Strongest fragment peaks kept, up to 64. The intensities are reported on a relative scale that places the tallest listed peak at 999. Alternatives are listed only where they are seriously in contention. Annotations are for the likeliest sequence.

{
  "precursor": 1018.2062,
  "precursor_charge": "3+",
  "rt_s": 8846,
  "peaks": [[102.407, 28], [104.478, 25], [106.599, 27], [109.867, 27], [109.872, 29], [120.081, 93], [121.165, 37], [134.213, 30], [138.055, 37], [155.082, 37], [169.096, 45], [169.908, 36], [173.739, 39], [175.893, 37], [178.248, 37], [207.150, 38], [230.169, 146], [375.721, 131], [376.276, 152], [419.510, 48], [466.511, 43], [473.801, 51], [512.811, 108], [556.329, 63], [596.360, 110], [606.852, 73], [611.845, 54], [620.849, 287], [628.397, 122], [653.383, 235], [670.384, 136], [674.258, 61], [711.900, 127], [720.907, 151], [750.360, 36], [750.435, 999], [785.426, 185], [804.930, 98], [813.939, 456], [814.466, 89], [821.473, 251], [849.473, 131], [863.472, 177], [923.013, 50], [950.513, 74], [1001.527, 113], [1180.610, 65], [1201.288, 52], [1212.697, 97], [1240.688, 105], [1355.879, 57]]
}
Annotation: 376.276 [y1], 596.360 [y3], 653.383 [y4], 750.435 [y5], 375.721 [y5^2], 821.473 [y6], 950.513 [y7], 1180.610 [y9], 628.397 [b3], 512.811 [b6^2], 556.329 [b7^2], 1240.688 [b8], 620.849 [b8^2], 670.384 [b9^2], 720.907 [b10^2], 785.426 [b11^2], 813.939 [b12^2], 863.472 [b13^2], 1001.527 [b15^2], 611.845 [b8-18^2], 711.900 [b10-18^2], 804.930 [b12-18^2], 1212.697 [a8], 155.082 [PG internal], 169.096 [AP internal], 120.081 [imm(F)], 230.169 [whole tag]
Proposed sequence: [TMT6plex]-RLEWPLSEVTEGVFETEAPGGYK[TMT6plex]
Assignment confidence: 99%
Modified residues: a TMT 6/10/11-plex tag on the N-terminus and a TMT 6/10/11-plex tag on K23
Formula: C134[13C]8H216N30[15N]2O42
Backbone bonds with an ion: 17 of 22
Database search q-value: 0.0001
Taxon: Felis catus

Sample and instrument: Material from Felis catus was analysed. The sample: material: kidney medulla. Protease for the digest: trypsin. MS instrument: Orbitrap Fusion Lumos.